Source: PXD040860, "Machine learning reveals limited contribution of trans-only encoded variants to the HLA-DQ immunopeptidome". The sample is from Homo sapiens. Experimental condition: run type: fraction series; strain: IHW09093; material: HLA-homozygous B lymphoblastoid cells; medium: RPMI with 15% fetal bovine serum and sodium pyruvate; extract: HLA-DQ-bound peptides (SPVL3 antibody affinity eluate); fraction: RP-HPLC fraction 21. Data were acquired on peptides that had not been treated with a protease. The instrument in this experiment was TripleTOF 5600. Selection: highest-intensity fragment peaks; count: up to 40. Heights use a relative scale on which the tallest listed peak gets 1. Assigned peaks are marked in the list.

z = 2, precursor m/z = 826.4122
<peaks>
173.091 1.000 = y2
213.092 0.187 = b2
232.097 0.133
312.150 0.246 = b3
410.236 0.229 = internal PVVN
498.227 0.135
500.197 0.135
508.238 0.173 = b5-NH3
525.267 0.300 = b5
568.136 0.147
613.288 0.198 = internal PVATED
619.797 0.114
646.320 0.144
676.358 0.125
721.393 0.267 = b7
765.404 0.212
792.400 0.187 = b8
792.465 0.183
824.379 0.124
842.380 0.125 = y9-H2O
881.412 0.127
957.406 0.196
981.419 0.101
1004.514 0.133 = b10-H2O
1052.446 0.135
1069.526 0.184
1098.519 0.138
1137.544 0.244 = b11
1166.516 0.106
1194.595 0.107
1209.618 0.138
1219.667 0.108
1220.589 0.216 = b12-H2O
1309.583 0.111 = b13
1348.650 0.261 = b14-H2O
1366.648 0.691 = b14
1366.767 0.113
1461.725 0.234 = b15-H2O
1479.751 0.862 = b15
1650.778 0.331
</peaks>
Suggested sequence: DPVVNPVATEDTAGLPG
Reliability: 99%
Could also be: nothing close
PTMs: none
Explained intensity: 64%
Backbone bonds with an ion: 9 of 16
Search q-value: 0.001
Protein: Protein Niban 1 (NIBAN1, Q9BZQ8)
Organism: Homo sapiens
Residues whose order the peaks leave open: D1-P2, V4-N5, P6-V7, T9-D11, T12-A13, P16-G17